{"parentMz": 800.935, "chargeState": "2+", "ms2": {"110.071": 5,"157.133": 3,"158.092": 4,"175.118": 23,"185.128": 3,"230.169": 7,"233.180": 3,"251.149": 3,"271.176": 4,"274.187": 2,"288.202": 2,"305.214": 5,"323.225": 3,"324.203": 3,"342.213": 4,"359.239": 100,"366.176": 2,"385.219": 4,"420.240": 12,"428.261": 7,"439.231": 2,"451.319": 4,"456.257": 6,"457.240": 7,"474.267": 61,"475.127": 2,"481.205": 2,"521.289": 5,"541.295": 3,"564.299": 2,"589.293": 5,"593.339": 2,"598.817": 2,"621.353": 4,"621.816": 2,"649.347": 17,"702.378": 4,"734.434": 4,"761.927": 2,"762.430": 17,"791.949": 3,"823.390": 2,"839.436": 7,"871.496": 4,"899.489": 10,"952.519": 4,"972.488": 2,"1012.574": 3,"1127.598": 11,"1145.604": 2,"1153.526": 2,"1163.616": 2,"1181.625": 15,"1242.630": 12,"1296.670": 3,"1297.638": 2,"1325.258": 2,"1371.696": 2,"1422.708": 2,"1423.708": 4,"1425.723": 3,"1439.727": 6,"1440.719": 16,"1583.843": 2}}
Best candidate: (+304.21)-DTQLHLDDALR
Match probability: 0.99
Other candidates: none
PTMs: a TMTpro tag on the N-terminus
Theoretical neutral mass: 1599.8541 Da
Intensity explained: 79%
Order not fixed by the main ion series: none
Annotated peaks: immonium H at 110.071; int(AL-CO) at 157.133; y1-NH3 at 158.092; y1 at 175.118; int(AL) at 185.128; int(LH) at 251.149; y2-NH3 at 271.176; y2 at 288.202; intact tag at 305.214; y3-NH3 at 342.213; y3 at 359.239; int(HLD) at 366.176; b1 at 420.240; y4-H2O at 456.257; y4-NH3 at 457.240; y4 at 474.267; int(HLDD) at 481.205; b2 at 521.289; b7++ at 564.299; y5 at 589.293; a3 at 621.353; b8++ at 621.816; b3 at 649.347; y6 at 702.378; a4 at 734.434; b4 at 762.430; y7 at 839.436; a5 at 871.496; b5 at 899.489; y8 at 952.519; b6 at 1012.574; b7 at 1127.598; y10-H2O at 1163.616; y10 at 1181.625; b8 at 1242.630

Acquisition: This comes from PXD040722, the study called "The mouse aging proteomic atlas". Biological source: Mus musculus. Experimental condition: strain: C57BL/6J; genotype: wild type; mixed in run: ages 6, 15, 24 and 30 months. Protease for the digest: trypsin. Instrument: Orbitrap Fusion Lumos.